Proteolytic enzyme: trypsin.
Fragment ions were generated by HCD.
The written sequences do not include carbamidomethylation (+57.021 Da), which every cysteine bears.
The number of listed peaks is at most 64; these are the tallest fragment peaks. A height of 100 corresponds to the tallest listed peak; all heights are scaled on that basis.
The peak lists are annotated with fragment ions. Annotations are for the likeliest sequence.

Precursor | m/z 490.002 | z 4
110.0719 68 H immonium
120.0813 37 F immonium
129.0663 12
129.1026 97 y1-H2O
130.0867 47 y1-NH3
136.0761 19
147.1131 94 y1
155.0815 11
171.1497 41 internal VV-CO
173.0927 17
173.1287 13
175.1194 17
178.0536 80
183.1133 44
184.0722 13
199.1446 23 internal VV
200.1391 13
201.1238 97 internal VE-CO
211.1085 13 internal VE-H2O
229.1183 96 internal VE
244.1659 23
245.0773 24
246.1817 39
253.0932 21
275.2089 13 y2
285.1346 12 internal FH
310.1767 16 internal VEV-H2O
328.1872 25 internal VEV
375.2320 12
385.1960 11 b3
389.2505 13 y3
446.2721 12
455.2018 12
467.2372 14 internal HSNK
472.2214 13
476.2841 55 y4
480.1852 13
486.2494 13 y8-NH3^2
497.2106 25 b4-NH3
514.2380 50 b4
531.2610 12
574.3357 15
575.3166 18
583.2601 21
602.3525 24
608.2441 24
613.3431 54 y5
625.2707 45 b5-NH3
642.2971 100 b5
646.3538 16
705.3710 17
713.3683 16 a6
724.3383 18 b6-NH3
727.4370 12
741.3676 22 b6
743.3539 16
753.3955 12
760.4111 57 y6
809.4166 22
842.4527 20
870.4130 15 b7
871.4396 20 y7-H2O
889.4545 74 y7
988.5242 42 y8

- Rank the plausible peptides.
  NNREQVEVVEFHSNKK [very high]